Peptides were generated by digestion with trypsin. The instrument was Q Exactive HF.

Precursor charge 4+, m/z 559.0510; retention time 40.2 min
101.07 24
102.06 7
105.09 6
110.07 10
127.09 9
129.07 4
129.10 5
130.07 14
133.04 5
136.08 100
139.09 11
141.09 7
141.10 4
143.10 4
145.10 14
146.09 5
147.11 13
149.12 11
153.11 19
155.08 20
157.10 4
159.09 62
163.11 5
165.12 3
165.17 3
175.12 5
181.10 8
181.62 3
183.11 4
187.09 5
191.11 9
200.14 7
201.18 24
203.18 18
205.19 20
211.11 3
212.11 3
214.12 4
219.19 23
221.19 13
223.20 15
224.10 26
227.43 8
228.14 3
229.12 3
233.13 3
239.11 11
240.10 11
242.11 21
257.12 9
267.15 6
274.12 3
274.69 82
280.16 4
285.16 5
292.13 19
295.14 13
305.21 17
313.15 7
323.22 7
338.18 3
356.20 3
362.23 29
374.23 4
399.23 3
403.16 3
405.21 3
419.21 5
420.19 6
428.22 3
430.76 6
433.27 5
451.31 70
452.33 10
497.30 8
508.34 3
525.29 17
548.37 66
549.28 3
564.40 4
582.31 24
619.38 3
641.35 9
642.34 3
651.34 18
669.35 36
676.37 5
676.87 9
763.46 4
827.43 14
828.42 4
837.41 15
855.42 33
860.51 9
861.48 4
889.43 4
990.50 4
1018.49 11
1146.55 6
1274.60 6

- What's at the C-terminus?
  That is lysine (K).

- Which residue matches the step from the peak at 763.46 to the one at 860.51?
  The separation is 97.05, consistent with proline (P) at residue mass 97.05.

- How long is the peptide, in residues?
  Number of residues: 15.

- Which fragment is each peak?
  y1 +K[+304.2054] 451.31, y2 +P 548.37, y2(2+) 274.69, y5 +GSA 763.46, y6 +P 860.51, y6(2+) 430.76, b1 +[+304.2054]-G 362.23, b2 +Y 525.29, b3 +G 582.31, b4 +S 669.35, b5 +W 855.42, b6 +Y 1018.49, b7 +Q 1146.55, b8 +Q 1274.60, b4-H2O 651.34, b5-H2O 837.41, a2 497.30, a4 641.35, a5 827.43, int(PG-CO) 127.09, int(PG) 155.08, int(PGS-H2O) 224.10, int(PGS) 242.11, int(QQ) 257.12, int(SW) 274.12, int(YQ) 292.13, int(PGSA) 313.15, imm. Q 101.07, imm. Y 136.08, imm. W 159.09, cleaved tag 305.21

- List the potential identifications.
  1. [+304.2054]-GYGSWYQQVPGSAPK[+304.2054]	confident

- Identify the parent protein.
  Ig-like domain-containing protein (A0A452E8D3), residues 51 to 65.

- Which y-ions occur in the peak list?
  y1, y2, y5 and y6.

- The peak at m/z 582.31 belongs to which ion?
  m/z 582.31 is b3: the first 3 residues (GYG), charge 1+.